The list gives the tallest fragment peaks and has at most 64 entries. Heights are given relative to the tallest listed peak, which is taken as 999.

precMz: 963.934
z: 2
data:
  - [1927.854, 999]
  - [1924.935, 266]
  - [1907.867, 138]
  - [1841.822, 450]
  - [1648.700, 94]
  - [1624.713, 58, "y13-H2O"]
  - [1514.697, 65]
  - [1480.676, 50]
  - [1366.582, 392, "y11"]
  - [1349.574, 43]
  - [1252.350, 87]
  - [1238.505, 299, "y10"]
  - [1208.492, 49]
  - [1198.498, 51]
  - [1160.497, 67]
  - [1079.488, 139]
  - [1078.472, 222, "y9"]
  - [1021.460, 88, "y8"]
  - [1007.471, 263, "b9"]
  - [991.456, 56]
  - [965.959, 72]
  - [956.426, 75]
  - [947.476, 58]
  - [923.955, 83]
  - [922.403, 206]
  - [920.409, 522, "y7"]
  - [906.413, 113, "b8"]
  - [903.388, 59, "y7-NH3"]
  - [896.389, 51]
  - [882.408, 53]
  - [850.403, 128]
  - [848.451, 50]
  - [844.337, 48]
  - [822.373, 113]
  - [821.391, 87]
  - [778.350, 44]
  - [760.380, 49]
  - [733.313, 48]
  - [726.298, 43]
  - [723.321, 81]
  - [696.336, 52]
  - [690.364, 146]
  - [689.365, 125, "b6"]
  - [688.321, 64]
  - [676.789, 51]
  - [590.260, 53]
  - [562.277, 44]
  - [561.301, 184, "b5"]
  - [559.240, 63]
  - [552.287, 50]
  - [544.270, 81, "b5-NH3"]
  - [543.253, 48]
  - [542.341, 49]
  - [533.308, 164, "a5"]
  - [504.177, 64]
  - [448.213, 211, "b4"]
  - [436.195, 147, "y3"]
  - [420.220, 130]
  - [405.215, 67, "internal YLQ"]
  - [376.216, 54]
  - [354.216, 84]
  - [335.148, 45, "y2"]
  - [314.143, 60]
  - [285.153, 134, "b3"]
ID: GQVYLQC(+57.02)GTPC(+57.02)NLTC(+57.02)R
Assignment confidence: 99%
Runners-up: n/a
Mods: carbamidomethylation on C7, carbamidomethylation on C11 and carbamidomethylation on C15 | Calculated mass: 1925.8546 Da | Backbone bonds with an ion: 9 of 15 | From protein: von Willebrand factor (VWF, P04275) | Residues: 655-670 | Protein's organism: Homo sapiens | Residues whose order the peaks leave open: G1-V3, P10-L13, C15-R16

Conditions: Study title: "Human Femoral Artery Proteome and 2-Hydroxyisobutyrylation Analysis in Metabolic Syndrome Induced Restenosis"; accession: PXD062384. In terms of species, the sample is from Homo sapiens. The proteins had been digested by trypsin. Mass spectrometer used: timsTOF Pro. Fragment peaks have been charge-reduced to 1+ wherever their charge could be determined.